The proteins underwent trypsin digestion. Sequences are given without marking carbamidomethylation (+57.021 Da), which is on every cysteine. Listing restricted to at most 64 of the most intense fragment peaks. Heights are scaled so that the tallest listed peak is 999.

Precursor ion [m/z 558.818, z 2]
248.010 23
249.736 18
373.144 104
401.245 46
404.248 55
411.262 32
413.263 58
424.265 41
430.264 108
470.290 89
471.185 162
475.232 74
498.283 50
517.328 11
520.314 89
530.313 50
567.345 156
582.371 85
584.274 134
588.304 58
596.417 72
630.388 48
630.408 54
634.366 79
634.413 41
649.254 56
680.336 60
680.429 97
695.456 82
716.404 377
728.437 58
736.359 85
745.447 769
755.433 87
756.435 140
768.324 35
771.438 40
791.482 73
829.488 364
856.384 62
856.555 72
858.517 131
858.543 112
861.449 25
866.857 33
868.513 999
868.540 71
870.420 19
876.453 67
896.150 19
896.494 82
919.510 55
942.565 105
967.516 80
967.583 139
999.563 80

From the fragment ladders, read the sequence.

The precursor at m/z 558.818, charge 2+, has a neutral mass of 1115.621 Da.

y series, read from the C-terminus, starting from water plus a proton (19.018):
y? 588.304: +569.286 = an unresolved gap
y? 716.404: +128.100 = K
y? 829.488: +113.084 = L/I
y? 942.565: +113.077 = L/I
From the last y ion to the intact peptide (MH+): 174.06 = perhaps S + S

Reading the b ions from the N-terminus, with a proton (1.007) as the start:
b? 401.245: +400.238 = an unresolved gap
b? 755.433: +354.188 = an unresolved gap
b? 868.513: +113.080 = L/I
b? 967.583: +99.070 = V
From: last b ion; to: whole peptide (MH+ - H2O); difference: 131.04 = M

Given the precursor mass, the b ion at 755.433 and the y ion at 588.304 break bonds that are 226.10 apart: a gap that fits E + P (order open)

Partial sequence: {174.06}LLK{226.10}LVM. Each L may be isoleucine.

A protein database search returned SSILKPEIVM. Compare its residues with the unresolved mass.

174.06 Da is SS, whose residues add up to 174.064.
226.10 Da is PE, whose residues add up to 226.095.
The whole peptide comes to 1115.626 Da, against 1115.621 measured.

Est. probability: 99%
Peak labels:
401.245,b4
588.304,y5
716.404,y6
755.433,b7
829.488,y7
868.513,b8
942.565,y8
967.583,b9